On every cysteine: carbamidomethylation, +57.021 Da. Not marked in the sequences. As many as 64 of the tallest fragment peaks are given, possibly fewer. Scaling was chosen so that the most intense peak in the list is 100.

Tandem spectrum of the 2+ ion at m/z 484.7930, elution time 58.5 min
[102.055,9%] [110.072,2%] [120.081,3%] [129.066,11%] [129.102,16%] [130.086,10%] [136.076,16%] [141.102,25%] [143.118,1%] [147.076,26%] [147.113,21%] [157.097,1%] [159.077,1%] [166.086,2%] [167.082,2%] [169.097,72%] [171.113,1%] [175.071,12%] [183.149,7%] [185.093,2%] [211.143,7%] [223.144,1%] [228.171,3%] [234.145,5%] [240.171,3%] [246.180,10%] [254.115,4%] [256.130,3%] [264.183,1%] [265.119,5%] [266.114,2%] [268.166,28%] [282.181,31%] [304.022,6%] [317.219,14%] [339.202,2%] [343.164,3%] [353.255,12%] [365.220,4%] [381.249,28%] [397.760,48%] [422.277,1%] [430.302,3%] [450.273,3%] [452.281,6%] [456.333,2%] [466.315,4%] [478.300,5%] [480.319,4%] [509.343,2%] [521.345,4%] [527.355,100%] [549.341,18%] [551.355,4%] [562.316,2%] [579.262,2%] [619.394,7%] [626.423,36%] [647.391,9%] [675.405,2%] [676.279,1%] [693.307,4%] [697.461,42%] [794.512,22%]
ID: SSPAVPIAVK (0.99)
Modified residues: none
Molecular formula: C44H77N11O13
Calculated mass: 967.5702 Da
Bonds covered: 8 of 9
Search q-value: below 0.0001
Protein match: Phosphoribosylamine--glycine ligase (purD, A0AAI8QGD7)
Organism: Helicobacter cinaedi
Precursor neutral mass: 967.571 Da
Stretches of unproven order: none
Ion assignments:
147.11 → y1 +K
246.18 → y2 +V
317.22 → y3 +A
430.30 → y4 +I
527.36 → y5 +P
264.18 → y5²⁺
626.42 → y6 +V
697.46 → y7 +A
794.51 → y8 +P
397.76 → y8²⁺
175.07 → b2 +SS
343.16 → b4 +PA
129.10 → y1-H2O
130.09 → y1-NH3
228.17 → y2-H2O
254.12 → b3-H2O
147.08 → a2
141.10 → int(PA-CO)
143.12 → int(AV-CO)
157.10 → int(SP-CO)
167.08 → int(SP-H2O)
169.10 → int(PA)
171.11 → int(AV)
183.15 → int(PI-CO)
185.09 → int(SP)
211.14 → int(PI)
256.13 → int(SPA)
268.17 → int(PAV)
282.18 → int(PIA)
365.22 → int(PAVP)
381.25 → int(AVPI)
478.30 → int(PAVPI)
549.34 → int(PAVPIA)

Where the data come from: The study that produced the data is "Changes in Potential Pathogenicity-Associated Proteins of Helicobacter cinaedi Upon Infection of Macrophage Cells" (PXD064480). Sample source (organism): Helicobacter cinaedi CCUG 18818 = ATCC BAA-847. Experimental condition: strain: ATCC BAA-847. The protease here was trypsin. Acquired on Q Exactive HF.